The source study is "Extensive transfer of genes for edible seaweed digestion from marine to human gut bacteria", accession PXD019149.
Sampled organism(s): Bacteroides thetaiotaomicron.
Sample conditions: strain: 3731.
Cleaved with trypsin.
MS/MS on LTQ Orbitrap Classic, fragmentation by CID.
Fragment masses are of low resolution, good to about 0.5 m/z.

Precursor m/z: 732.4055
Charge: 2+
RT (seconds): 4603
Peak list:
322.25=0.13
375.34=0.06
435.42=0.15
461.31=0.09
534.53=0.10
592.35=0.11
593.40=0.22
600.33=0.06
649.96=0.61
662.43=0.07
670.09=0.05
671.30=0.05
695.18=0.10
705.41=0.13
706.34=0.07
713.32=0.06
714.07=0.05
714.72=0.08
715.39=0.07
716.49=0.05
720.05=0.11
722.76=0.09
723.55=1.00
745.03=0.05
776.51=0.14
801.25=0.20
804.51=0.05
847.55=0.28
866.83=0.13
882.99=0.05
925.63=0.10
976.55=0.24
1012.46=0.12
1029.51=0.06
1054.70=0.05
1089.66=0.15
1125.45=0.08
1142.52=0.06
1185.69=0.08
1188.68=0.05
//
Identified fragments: 322.25 is y2 +FR, 435.42 is y3 +I, 534.53 is y4 +V, 662.43 is y5 +Q, 776.51 is y6 +N, 847.55 is y7 +A, 976.55 is y8 +E, 1089.66 is y9 +L, 1188.68 is y10 +V, 375.34 is b3 +QFV, 1029.51 is b9, 600.33 is b5-NH3, 723.55 is precursor-H2O++
Proposed sequence: QFVLEANQVIFR [confident]
Formula: C68H106N18O18
Calculated monoisotopic mass: 1462.7932 Da
Error: +2.2 ppm
Bond coverage: 9 of 11
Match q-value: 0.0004
Protein: DUF4251 domain-containing protein (BatF92_14120, A0A0P0FC02)
Location: 67-78
Protein's organism: Bacteroides thetaiotaomicron
Order not shown by the fragments: Q1-F2, F11-R12